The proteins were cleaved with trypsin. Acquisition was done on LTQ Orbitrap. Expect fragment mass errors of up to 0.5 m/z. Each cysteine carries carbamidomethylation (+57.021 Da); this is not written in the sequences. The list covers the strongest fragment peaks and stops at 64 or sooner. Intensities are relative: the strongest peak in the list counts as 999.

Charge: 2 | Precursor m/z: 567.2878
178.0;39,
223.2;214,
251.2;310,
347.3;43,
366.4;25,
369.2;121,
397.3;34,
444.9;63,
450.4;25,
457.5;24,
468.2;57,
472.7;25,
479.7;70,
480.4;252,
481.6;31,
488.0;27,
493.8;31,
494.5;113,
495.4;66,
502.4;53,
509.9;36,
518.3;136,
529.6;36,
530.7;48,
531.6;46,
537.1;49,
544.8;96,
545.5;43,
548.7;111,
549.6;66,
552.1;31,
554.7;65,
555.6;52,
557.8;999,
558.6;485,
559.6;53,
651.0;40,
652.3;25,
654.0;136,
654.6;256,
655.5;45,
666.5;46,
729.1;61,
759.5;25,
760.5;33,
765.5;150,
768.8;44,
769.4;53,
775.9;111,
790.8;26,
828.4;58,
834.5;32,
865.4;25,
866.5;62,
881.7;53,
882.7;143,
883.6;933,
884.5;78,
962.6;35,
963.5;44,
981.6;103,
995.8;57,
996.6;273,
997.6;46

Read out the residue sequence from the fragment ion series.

The precursor, m/z 567.2878 with charge state 2+, has neutral mass 1132.561 Da.

y series, reading in from the C-terminus, initial value water plus a proton (19.018):
y 369.2: +350.2 = an open gap
y 654.6: +285.4 = tentatively E + R, or V + W, order unknown
y 769.4: +114.8 = D
y 883.6: +114.2 = N
y 996.6: +113.0 = L/I
From the end of the y ladder to the whole peptide (MH+): 137.0 = H

b ladder from the N-terminus, baseline proton = 1.007:
b2 251.2: +250.2 = tentatively H + L/I, or S + Y, order unknown
b4 480.4: +229.2 = tentatively D + N, or K/Q + T, order unknown
b5 666.5: +186.1 = W
b6 765.5: +99.0 = V
b8 981.6: +216.1 = tentatively D + T, or E + S, order unknown
Step from the last b ion to MH+ less water: 134.0 = an open gap

Combined: HLNDWV[gap 216.1][gap 134.0]. These steps give only the mass of each gap. Leu and Ile weigh the same, so both are written L.

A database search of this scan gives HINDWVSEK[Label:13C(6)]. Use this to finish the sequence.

SE accounts for the 216.1 gap (calc. 216.075).
K[Label:13C(6)] accounts for the 134.0 gap (calc. 134.115).
The whole peptide comes to 1132.561 Da, against 1132.561 measured.

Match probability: 0.99
Assigned peaks: 223.2 a2; 251.2 b2; 347.3 b3-H2O; 369.2 y3; 450.4 y4-H2O; 480.4 b4; 557.8 prec-H2O++; 654.6 y5; 655.5 y5 iso1; 666.5 b5; 765.5 b6; 769.4 y6; 834.5 b7-H2O; 865.4 y7-H2O; 866.5 y7-NH3; 883.6 y7; 884.5 y7 iso1; 963.5 b8-H2O; 981.6 b8; 996.6 y8; 997.6 y8 iso1